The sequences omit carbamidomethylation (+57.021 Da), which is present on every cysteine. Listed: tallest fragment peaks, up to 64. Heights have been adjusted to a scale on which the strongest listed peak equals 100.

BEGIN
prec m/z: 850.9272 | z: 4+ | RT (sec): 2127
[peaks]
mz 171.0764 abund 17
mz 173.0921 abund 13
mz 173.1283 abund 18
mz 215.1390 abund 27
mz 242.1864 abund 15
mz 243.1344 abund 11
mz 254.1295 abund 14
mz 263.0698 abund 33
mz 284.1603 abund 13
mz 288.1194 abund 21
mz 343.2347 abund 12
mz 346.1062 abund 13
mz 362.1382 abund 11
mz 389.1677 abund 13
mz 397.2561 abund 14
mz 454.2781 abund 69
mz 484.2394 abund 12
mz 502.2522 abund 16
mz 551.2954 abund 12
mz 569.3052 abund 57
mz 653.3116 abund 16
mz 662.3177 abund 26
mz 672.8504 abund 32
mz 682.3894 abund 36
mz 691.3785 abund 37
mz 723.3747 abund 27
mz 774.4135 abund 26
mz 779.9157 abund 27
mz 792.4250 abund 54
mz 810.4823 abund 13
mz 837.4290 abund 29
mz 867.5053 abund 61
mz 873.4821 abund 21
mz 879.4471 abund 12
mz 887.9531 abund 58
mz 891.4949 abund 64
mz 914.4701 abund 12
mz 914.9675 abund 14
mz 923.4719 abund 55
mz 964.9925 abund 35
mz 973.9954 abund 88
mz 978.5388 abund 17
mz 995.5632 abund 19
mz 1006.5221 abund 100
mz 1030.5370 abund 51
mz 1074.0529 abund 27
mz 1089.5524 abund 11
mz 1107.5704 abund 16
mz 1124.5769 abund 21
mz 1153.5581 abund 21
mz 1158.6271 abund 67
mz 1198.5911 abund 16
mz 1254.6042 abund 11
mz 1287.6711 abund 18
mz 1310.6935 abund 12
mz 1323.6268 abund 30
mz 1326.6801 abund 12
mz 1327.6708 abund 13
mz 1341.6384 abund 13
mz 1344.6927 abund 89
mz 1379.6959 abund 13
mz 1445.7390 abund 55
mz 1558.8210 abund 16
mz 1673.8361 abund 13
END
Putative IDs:
1. KLTGGSFTVDM[+15.9949]TSLTATDLTGEYQGKLN[+0.9840]GHLK (0.99)
Intensity explained: 88%
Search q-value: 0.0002
From protein: Lipid/polyisoprenoid-binding YceI-like domain-containing protein (Fjoh_4888, A5FA81)
Protein positions: 62-93
Protein's organism: Flavobacterium johnsoniae
Precursor neutral mass: 3399.680 Da
Stretches of unproven order: K1-L2, G4-F7, H30-K32
Interpreted peaks: int. TA at 173.0921, int. LT at 215.1390, b2 at 242.1864, int. DM[+15.9949] at 263.0698, int. ATD at 288.1194, b3 at 343.2347, int. VDM[+15.9949] at 362.1382, int. TATD at 389.1677, y3 at 397.2561, y4 at 454.2781, y5 at 569.3052, b13-H2O++ at 662.3177, y12++ at 672.8504, y6 at 682.3894, b7 at 691.3785, y13++ at 723.3747, b8-H2O at 774.4135, y14++ at 779.9157, b8 at 792.4250, y7 at 810.4823, y15++ at 837.4290, y8 at 867.5053, b9-H2O at 873.4821, y16-NH3++ at 879.4471, y16++ at 887.9531, b9 at 891.4949, y17-H2O++ at 914.4701, y17-H2O++ M+1 at 914.9675, y17++ at 923.4719, y18-H2O++ at 964.9925, y18++ at 973.9954, y9-NH3 at 978.5388, y9 at 995.5632, b10 at 1006.5221, y19++ at 1030.5370, y20++ at 1074.0529, b11-CH4SO at 1089.5524, y21++ at 1124.5769, b11 at 1153.5581, y10 at 1158.6271, b12 at 1254.6042, y11 at 1287.6711, b13-H2O at 1323.6268, y12-H2O at 1326.6801, y12-NH3 at 1327.6708, b13 at 1341.6384, y12 at 1344.6927, y13 at 1445.7390, y14 at 1558.8210

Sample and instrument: The origin of the sample is Flavobacterium johnsoniae UW101. Recorded for this sample: strain: UW101; extract: SDS-PAGE gel bands, trypsin digest. Proteins were digested with trypsin. Instrument of acquisition: Orbitrap Fusion Lumos.